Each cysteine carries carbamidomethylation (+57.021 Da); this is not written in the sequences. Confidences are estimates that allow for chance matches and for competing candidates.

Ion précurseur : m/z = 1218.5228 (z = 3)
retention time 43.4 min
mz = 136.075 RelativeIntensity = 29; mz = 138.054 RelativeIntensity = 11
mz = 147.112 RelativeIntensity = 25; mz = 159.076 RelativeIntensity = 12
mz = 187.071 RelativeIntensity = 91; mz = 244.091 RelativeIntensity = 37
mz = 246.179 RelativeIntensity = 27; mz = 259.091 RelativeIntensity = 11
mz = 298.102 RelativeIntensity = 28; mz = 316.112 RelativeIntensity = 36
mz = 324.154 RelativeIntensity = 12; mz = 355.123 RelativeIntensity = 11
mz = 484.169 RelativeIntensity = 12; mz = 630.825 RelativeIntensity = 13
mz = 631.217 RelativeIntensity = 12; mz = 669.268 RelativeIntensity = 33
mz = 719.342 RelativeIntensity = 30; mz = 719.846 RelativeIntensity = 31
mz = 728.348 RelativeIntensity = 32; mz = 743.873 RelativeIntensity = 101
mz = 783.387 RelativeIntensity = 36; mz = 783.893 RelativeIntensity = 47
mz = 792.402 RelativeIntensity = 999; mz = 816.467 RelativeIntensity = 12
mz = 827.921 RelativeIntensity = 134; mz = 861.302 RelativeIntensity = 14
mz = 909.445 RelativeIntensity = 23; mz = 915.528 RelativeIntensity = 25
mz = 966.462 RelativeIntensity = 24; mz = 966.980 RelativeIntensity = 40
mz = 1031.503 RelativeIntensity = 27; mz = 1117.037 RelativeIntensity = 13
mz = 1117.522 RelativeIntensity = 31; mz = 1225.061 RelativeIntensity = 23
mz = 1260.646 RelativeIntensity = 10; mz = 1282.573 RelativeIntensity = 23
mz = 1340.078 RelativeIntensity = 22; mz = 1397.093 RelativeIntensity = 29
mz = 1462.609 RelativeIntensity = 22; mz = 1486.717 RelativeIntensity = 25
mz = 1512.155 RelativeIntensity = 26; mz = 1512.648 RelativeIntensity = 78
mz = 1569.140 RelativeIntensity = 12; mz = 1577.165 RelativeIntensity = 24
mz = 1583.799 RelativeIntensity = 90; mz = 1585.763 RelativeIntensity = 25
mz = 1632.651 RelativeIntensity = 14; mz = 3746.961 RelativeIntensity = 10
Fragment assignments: 136.075 (Imm-Y), 147.112 (y(1)), 159.076 (a(2)), 187.071 (b(2)), 244.091 (b(3)), 246.179 (y(2)), 259.091 (int(EE)), 298.102 (int(EGE-H2O)), 316.112 (int(EGE)), 324.154 (int(PPE)), 355.123 (b(4)-H2O), 484.169 (b(5)-H2O), 630.825 (y(11)(2+)), 631.217 (b(6)), 669.268 (int(PPETED)), 743.873 (y(13)(2+)), 783.387 (y(14)-H2O(2+)), 783.893 (y(14)-NH3(2+)), 792.402 (y(14)(2+)), 816.467 (y(7)), 827.921 (y(15)(2+)), 861.302 (b(8)), 909.445 (y(16)(2+)), 915.528 (y(8)), 966.462 (y(17)(2+)), 1117.037 (y(20)(2+)), 1225.061 (y(22)(2+)), 1260.646 (y(11)), 1282.573 (y(23)(2+)), 1340.078 (y(24)(2+)), 1397.093 (y(25)(2+)), 1486.717 (y(13)), 1512.155 (y(27)(2+)), 1512.648 (y(27)(2+)+i), 1583.799 (y(14))
Peptide matches:
* GEGEEETENN[+0.9840]DSETAENYAPPETEDVSNRNVVK [likely, 80%]
* GEGEEETEN[+0.9840]NDSETAENYAPPETEDVSNRNVVK [long shot, 15%]
Measured neutral mass: 3652.547 Da

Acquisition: The sample was obtained from Homo sapiens. Recorded for this sample: material: ejaculated spermatozoa. Fragmented by HCD.